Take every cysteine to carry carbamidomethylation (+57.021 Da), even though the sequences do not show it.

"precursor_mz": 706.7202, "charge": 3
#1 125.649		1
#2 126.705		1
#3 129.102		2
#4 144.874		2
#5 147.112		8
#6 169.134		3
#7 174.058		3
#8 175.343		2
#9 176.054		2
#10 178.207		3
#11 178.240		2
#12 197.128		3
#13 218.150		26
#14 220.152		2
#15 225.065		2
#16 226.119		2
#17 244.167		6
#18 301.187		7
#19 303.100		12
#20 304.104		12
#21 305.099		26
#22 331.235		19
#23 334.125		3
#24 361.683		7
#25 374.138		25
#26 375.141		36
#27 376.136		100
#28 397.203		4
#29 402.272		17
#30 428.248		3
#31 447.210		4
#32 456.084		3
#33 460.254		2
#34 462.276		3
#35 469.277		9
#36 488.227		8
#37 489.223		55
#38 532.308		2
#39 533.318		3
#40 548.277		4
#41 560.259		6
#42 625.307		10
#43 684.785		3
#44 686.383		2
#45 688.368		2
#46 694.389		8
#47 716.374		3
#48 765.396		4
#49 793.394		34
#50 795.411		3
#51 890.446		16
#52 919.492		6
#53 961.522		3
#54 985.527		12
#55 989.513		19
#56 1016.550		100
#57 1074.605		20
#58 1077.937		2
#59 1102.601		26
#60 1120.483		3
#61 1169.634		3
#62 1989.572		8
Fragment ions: 147.112: y1 | 301.187: y3 | 469.277: y5 | 694.389: y7 | 919.492: y9 | 460.254: y9^2 | 1016.550: y10 | 625.307: b6 | 361.683: b7^2 | 793.394: b8 | 397.203: b8^2 | 890.446: b9 | 989.513: b10 | 1102.601: b11 | 129.102: y1-H2O | 765.396: a8 | 961.522: a10 | 1074.605: a11 | 226.119: internal-APG
Matches:
1. NRGEPAPAPVLPPQPQPAPGK: confident, 98%
Monoisotopic mass: 2117.1382 Da
Mass error: +0.3 ppm
Matched intensity: 39%
Bonds covered: 11 of 20
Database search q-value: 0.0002
Protein match: ubiquitinyl hydrolase 1 (LOC113501340, A0A7E5WC24)
Position in protein: 575-595
Observed mass: 2117.139 Da
Residues the ladder does not order: N1-A6, P13-Q14, P15-Q16, P17-A18, P19-G20

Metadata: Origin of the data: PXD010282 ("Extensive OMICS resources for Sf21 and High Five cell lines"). The study covers Spodoptera frugiperda and Trichoplusia ni. Experimental condition: strain: High Five; material: cells; extract: tryptic peptides, high pH reversed-phase prefractionated; method: MaxQuant Andromeda peak list, HCD FTMS. Proteins were subjected to digestion with trypsin. Peaks come from MaxQuant's processed lists, in which most multiply charged fragments are given as 1+.